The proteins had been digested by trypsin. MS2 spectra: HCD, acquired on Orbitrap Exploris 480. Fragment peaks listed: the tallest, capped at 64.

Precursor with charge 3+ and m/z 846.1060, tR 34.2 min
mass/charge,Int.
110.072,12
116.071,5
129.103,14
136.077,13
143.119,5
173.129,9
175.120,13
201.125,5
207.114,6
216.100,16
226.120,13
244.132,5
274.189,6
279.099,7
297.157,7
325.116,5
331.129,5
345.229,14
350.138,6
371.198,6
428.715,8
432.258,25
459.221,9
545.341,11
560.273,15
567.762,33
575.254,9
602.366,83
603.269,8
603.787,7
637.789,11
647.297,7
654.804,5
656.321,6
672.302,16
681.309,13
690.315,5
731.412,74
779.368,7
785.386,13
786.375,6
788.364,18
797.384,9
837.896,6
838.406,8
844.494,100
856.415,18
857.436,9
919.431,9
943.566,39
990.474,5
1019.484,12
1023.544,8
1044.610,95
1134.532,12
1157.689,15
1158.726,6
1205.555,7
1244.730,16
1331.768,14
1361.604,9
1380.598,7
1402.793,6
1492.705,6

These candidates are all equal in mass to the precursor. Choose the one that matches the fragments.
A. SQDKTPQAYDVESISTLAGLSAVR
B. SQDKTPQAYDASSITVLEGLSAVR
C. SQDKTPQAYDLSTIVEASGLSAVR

Option B. Number of matched b and y ions: 16 for A, 27 for B and 16 for C.

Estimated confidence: very high
Assignments: 136.077 Imm-Y; 173.129 int SI-CO; 175.120 y1; 201.125 int SI; 216.100 b2; 226.120 int PQ; 244.132 int DK; 274.189 y2; 279.099 int YD; 297.157 int PQA; 331.129 b3; 345.229 y3; 350.138 int AYD; 428.715 b8(2+); 432.258 y4; 459.221 b4; 545.341 y5; 560.273 b5; 567.762 b10(2+); 575.254 int PQAYD; 602.366 y6; 637.789 b12-H2O(2+); 681.309 b13-H2O(2+); 690.315 b13(2+); 731.412 y7; 785.386 b7; 788.364 b15-H2O(2+); 797.384 b15(2+); 837.896 b16-H2O(2+); 838.406 b8-H2O; 844.494 y8; 856.415 b8; 943.566 y9; 1019.484 b9; 1044.610 y10; 1134.532 b10; 1157.689 y11; 1205.555 b11; 1244.730 y12; 1331.768 y13; 1361.604 b13-H2O; 1402.793 y14; 1492.705 b14